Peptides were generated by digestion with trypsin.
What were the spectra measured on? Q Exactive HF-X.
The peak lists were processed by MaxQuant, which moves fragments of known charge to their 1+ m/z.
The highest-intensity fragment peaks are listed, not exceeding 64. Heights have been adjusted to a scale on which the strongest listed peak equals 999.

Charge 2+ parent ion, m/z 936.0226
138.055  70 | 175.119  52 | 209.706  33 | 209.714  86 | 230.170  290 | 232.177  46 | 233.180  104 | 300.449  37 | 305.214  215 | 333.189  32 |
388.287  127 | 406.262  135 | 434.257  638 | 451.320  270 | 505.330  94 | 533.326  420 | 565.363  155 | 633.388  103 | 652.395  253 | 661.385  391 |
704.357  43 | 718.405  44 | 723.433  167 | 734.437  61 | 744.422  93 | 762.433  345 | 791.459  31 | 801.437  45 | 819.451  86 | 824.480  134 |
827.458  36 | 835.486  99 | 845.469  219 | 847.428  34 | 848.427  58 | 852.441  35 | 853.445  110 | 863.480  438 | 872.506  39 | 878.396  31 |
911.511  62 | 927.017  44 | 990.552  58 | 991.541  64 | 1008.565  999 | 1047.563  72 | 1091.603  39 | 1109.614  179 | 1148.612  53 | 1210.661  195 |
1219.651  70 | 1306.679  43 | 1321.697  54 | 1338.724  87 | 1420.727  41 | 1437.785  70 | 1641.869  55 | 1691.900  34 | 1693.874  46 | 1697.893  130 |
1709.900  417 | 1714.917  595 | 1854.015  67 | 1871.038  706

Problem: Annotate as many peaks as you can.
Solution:
ion	m/z
y1	451.320
y2	565.363
y3	652.395
y4	723.433
y5	824.480
y6	911.511
y7	1008.565
y8	1109.614
y9	1210.661
y10	1338.724
y11	1437.785
b1	434.257
b2	533.326
b3	661.385
b4	762.433
b5	863.480
b7	1047.563
b8	1148.612
b9	1219.651
b10	1306.679
b11	1420.727
y7-H2O	990.552
y7-NH3	991.541
y8-H2O	1091.603
y10-NH3	1321.697
b4-H2O	744.422
b5-H2O	845.469
a1	406.262
a2	505.330
a3	633.388
a4	734.437
a5	835.486
p-H2O++	927.017
p	1871.038
intact tag	305.214

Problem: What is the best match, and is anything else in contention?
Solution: (tmtpro)-EVQTTPSTASNK(tmtpro) [very strong, 99%]

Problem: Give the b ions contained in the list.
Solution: b1, b2, b3, b4, b5, b7, b8, b9, b10 and b11.

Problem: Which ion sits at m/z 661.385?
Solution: m/z 661.385 is identified as b3, representing the first 3 residues (EVQ), charge 1+.